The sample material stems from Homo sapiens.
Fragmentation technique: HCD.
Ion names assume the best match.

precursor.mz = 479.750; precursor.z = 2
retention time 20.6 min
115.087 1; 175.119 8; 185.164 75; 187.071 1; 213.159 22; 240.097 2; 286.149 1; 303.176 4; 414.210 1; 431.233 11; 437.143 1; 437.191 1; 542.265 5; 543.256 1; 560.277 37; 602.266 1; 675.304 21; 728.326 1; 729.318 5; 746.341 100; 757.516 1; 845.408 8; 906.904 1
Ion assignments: 175.119: y(1) | 303.176: y(2) | 431.233: y(3) | 560.277: y(4) | 675.304: y(5) | 746.341: y(6) | 845.408: y(7) | 213.159: b(2) | 286.149: y(2)-NH3 | 414.210: y(3)-NH3 | 542.265: y(4)-H2O | 543.256: y(4)-NH3 | 728.326: y(6)-H2O | 729.318: y(6)-NH3 | 185.164: a(2) | 187.071: AD internal
ID: LVADEQQR (0.99)
Monoisotopic mass: 957.4880 Da; Explained intensity: 97%; Bonds covered: 7 of 7; Taxon: Homo sapiens; Neutral mass: 957.485 Da